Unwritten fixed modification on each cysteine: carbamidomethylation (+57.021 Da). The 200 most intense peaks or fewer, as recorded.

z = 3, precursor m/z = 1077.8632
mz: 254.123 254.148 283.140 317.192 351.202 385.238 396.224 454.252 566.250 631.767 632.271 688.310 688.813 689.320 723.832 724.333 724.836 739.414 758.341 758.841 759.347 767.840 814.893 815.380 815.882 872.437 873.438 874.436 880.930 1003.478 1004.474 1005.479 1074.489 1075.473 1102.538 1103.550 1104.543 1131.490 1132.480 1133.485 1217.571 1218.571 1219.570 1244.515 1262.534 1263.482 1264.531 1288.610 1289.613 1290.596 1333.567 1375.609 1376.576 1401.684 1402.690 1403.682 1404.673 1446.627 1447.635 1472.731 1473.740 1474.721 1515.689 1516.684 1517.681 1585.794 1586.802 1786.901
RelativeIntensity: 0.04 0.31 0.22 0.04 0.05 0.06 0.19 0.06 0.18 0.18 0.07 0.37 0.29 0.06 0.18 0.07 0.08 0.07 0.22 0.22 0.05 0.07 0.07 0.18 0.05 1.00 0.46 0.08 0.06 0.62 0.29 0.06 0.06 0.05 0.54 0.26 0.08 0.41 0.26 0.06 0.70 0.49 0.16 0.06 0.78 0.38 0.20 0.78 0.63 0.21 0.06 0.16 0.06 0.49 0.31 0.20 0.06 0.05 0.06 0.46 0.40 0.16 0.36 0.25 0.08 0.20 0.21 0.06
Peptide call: IPGQPSDYSEGMIASLLALADVMPTGYHAAR
Confidence: probable
Alternative assignments: PIGQPSDYSEGMIASLLALADVMPTGYHAAR, unlikely
The peaks leave doubt about the order of one residue pair.
Molecular formula: C142H223N37O45S2
Mass error: -1.9 ppm
Explained intensity: 67%
Bond coverage: 13 of 30
Measured neutral mass: 3230.568 Da
Explained peaks under the best match: y3 317.192, y4 454.252, y8 872.437, y9 1003.478, y10 1102.538, y11 1217.571, y12 1288.610, y13 1401.684, y14 1472.731, b4 396.224, b11 1131.490, b12 1262.534, b13 1375.609, b12-H2O 1244.515, b15-H2O 1515.689, int PGQ 283.140, y8 M+1 873.438, y8 M+2 874.436, y9 M+1 1004.474, y9 M+2 1005.479, y10 M+1 1103.550, y11 M+1 1218.571, y11 M+2 1219.570, y12 M+1 1289.613, y13 M+1 1402.690, y13 M+2 1403.682, y13 M+3 1404.673, y14 M+1 1473.740, b15-H2O M+1 1516.684, b15-H2O M+2 1517.681

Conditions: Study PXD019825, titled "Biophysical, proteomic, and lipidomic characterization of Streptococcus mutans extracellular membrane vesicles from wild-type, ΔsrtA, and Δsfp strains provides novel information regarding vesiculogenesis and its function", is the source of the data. Material from Streptococcus mutans serotype C was analysed. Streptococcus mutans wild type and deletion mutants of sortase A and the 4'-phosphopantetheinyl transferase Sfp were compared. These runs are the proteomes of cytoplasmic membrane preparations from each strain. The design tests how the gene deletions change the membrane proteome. The sample: material: cytoplasmic membrane; medium: Terleckyj defined medium; genotype: sfp deletion. Digestion was done with trypsin. Instrument of acquisition: Q Exactive HF.